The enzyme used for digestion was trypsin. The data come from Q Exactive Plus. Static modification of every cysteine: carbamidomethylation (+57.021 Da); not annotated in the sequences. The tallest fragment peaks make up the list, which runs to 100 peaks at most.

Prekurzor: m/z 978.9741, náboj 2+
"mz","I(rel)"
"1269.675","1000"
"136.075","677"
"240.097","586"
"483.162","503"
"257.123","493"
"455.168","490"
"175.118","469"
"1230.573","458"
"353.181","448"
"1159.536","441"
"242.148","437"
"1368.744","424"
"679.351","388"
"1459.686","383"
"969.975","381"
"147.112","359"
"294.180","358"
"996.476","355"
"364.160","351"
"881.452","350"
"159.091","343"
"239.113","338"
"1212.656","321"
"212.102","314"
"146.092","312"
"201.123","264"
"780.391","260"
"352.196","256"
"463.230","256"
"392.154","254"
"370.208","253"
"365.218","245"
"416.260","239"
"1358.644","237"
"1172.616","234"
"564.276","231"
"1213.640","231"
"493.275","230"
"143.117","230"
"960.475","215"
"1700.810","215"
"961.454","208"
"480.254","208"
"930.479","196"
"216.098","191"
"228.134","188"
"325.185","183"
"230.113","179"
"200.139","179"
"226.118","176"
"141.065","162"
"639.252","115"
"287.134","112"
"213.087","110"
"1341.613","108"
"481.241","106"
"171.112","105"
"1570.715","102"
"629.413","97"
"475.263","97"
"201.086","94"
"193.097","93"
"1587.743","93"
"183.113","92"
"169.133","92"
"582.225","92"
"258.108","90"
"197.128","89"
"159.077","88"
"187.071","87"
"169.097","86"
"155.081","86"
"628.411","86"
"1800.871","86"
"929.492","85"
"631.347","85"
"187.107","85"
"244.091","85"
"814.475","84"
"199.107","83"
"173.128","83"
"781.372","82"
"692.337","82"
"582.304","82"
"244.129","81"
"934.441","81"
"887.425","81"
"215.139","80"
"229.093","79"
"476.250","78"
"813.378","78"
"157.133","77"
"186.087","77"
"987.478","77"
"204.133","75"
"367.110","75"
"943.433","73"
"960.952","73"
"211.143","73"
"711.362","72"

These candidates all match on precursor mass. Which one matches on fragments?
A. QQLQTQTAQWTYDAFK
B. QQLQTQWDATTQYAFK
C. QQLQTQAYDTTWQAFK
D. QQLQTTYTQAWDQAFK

The peptide is QQLQTQAYDTTWQAFK (C).

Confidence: 99%
Assignments: [(136.08, "Imm-Y"), (147.11, "y1"), (159.09, "Imm-W"), (212.10, "int QT-H2O"), (230.11, "int QT"), (239.11, "b2-H2O"), (240.10, "b2-NH3"), (242.15, "int QL"), (257.12, "b2"), (294.18, "y2"), (352.20, "b3-H2O"), (353.18, "b3-NH3"), (365.22, "y3"), (370.21, "b3"), (475.26, "y4-H2O"), (476.25, "y4-NH3"), (480.25, "b4-H2O"), (481.24, "b4-NH3"), (493.28, "y4"), (679.35, "y5"), (780.39, "y6"), (781.37, "b7-NH3"), (881.45, "y7"), (969.98, "prec-H2O++"), (996.48, "y8"), (1159.54, "y9"), (1230.57, "y10"), (1341.61, "y11-NH3"), (1358.64, "y11"), (1459.69, "y12"), (1570.72, "y13-NH3"), (1587.74, "y13"), (1700.81, "y14")]